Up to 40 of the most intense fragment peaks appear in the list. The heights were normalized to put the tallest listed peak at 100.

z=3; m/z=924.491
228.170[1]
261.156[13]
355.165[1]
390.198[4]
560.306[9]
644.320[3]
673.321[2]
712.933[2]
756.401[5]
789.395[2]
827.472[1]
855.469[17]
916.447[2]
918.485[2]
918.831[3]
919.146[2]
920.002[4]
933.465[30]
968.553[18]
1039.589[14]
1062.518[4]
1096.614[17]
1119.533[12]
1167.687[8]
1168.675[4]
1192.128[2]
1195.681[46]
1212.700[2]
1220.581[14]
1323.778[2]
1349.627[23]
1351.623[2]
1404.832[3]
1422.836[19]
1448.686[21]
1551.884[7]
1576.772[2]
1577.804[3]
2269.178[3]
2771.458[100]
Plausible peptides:
1) VRLGNSEVIAGVKVETGEPFEGLENK [99%]
Mods: none; Calculated monoisotopic mass: 2770.4501 Da; Matched intensity: 94%; Protein match: Exosome complex component Rrp42 (ecx2, A0A060HBQ2); Residues: 56-81; Neutral mass: 2770.451 Da; Residues whose order the peaks leave open: V1-E7, P19-E21, N25-K26
Labelled peaks:
  261.156 y2
  390.198 y3
  560.306 y5
  933.465 y8
  1062.518 y9
  1119.533 y10
  1220.581 y11
  1349.627 y12
  1448.686 y13
  1576.772 y14
  756.401 b7
  855.469 b8
  968.553 b9
  1039.589 b10
  1096.614 b11
  1195.681 b12
  1323.778 b13
  1422.836 b14
  1551.884 b15
  920.002 b18++
  2269.178 b22
  916.447 y8-NH3
  1404.832 b14-H2O
  827.472 a8
  1167.687 a12
  918.485 precursor-H2O+++
  2771.458 precursor
  228.170 internal VK
  673.321 internal PFEGLE

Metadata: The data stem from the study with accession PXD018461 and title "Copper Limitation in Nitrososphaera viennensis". This one is from Nitrososphaera viennensis EN76. The sample: strain: EN76; material: cells; treatment: copper limitation (TETA chelator); time: 13 days; extract: TRIzol protein extract. The sample was digested using trypsin. Spectrometer: Q Exactive Plus. Processing: isotope clusters collapsed and converted to charge 1; other peaks left as measured.